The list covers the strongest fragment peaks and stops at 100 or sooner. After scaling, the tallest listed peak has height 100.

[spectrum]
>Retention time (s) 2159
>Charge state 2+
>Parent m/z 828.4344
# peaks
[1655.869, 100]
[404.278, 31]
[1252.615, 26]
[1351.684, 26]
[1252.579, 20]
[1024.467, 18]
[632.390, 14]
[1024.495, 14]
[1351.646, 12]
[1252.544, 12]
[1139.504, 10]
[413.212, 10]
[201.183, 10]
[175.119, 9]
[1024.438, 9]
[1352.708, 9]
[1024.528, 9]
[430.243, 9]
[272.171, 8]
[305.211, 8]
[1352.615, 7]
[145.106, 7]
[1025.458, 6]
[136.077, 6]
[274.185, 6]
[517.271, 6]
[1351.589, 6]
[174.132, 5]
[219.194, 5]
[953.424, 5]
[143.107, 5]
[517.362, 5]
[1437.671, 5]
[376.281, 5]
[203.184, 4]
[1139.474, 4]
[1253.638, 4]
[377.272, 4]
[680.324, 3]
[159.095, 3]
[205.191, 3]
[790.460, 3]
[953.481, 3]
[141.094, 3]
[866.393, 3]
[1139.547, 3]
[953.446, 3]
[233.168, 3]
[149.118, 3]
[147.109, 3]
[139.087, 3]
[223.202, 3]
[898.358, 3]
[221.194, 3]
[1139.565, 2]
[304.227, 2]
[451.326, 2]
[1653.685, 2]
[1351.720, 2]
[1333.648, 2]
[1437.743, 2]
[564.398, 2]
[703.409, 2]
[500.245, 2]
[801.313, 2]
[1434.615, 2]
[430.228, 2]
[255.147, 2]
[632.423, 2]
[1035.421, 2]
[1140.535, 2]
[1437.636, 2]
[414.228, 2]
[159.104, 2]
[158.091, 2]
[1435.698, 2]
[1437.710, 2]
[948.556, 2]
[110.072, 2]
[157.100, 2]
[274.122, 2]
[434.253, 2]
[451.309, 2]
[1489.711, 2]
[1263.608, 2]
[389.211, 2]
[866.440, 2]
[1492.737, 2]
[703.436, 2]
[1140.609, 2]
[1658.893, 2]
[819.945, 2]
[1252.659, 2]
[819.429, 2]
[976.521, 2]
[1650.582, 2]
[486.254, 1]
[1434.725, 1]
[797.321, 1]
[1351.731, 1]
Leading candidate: (itraq8)-VLDASWYSPGTR 99%
Modifications: an iTRAQ 8-plex tag on the N-terminus | Molecular formula: C68[13C]7H114N19[15N]O22 | Calculated mass: 1654.8622 Da | Share of listed intensity explained: 45% | Bonds covered: 9 of 11 | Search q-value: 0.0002 | Species: Felis catus | Observed mass: 1654.854 Da | Order taken from the database: P9-T11
Peak identities:
m/z 136.077: Y immonium
m/z 158.091: y1-NH3
m/z 175.119: y1
m/z 305.211: whole tag
m/z 376.281: a1
m/z 404.278: b1
m/z 413.212: y4-NH3
m/z 430.243: y4
m/z 500.245: y5-NH3
m/z 517.271: y5
m/z 517.362: b2
m/z 632.390: b3
m/z 680.324: y6
m/z 703.436: b4
m/z 790.460: b5
m/z 819.429: parent-H2O^2+
m/z 953.446: y8
m/z 976.521: b6
m/z 1024.495: y9
m/z 1139.504: y10
m/z 1252.579: y11
m/z 1655.869: parent

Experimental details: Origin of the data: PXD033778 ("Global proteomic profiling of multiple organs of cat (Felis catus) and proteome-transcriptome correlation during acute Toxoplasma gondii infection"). Organism: Felis catus. Cleavage enzyme: trypsin. Instrument used: TripleTOF 5600.